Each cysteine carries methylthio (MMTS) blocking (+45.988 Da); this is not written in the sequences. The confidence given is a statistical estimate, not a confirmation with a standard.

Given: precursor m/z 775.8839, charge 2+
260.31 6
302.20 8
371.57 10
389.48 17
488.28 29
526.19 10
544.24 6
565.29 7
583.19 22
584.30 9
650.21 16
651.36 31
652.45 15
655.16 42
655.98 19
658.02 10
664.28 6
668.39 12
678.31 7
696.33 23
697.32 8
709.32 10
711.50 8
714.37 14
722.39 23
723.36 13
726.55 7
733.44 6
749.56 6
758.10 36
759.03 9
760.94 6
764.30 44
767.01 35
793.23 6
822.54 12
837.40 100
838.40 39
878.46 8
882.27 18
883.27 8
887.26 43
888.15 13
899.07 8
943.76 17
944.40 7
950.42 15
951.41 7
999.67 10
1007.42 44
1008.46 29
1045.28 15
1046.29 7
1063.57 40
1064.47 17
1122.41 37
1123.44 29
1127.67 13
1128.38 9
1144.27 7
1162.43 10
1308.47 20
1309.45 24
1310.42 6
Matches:
- ELGEDGIDAYVEIK (0.99)
Modified residues: none; Calculated mass: 1549.7512 Da; Precursor error: +1.3 ppm
Labelled peaks: 260.31 is y2, 488.28 is y4, 526.19 is b5-H2O, 544.24 is b5, 583.19 is b6-H2O, 584.30 is b6-H2O isotope, 651.36 is y5, 652.45 is y5 isotope, 655.16 is y12++, 696.33 is b7-H2O, 697.32 is b7-H2O isotope, 711.50 is y13++, 714.37 is b7, 722.39 is y6, 723.36 is y6 isotope, 767.01 is precursor-H2O++, 837.40 is y7, 838.40 is y7 isotope, 882.27 is b9-H2O, 883.27 is b9-H2O isotope, 950.42 is y8, 951.41 is y8 isotope, 1007.42 is y9, 1008.46 is y9 isotope, 1045.28 is b10-H2O, 1046.29 is b10-H2O isotope, 1063.57 is b10, 1064.47 is b10 isotope, 1122.41 is y10, 1123.44 is y10 isotope, 1162.43 is b11, 1308.47 is y12

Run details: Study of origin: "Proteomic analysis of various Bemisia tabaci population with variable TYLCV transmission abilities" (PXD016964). Sampled organism(s): Bemisia tabaci. Sample conditions: material: whole adult insects; medium: cotton seedlings. The digesting enzyme was trypsin. The data come from LTQ Orbitrap Velos. Expect fragment mass errors of up to 0.5 m/z.